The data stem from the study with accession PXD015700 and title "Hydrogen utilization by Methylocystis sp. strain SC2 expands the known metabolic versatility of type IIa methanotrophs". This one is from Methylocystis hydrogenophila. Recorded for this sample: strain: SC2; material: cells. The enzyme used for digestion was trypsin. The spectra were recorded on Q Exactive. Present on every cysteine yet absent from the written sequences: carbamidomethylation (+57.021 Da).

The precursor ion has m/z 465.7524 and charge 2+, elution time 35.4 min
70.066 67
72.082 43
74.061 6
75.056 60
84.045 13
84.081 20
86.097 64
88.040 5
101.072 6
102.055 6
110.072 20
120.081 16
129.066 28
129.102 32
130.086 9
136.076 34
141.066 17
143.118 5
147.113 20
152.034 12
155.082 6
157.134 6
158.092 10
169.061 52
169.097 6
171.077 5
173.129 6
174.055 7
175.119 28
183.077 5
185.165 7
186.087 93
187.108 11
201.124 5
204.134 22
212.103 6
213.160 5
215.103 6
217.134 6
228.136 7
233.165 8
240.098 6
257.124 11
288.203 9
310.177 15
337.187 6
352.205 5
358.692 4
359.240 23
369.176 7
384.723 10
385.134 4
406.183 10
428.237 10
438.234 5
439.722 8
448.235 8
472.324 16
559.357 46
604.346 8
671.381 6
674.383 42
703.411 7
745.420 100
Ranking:
1. GQADSIALR [0.50]
2. GQADSLALR [0.50]
Precursor neutral mass: 929.490 Da
Ion assignments, taking the likeliest candidate: 175.119 y1, 288.203 y2, 359.240 y3, 472.324 y4, 559.357 y5, 674.383 y6, 745.420 y7, 186.087 b2, 257.124 b3, 428.237 y8-18^2+, 169.061 b2-17, 240.098 b3-17, 158.092 a2, 173.129 int SI-28, 201.124 int SI, 84.045 imm Q-17, 86.097 imm L/I, 88.040 imm D, 101.072 imm Q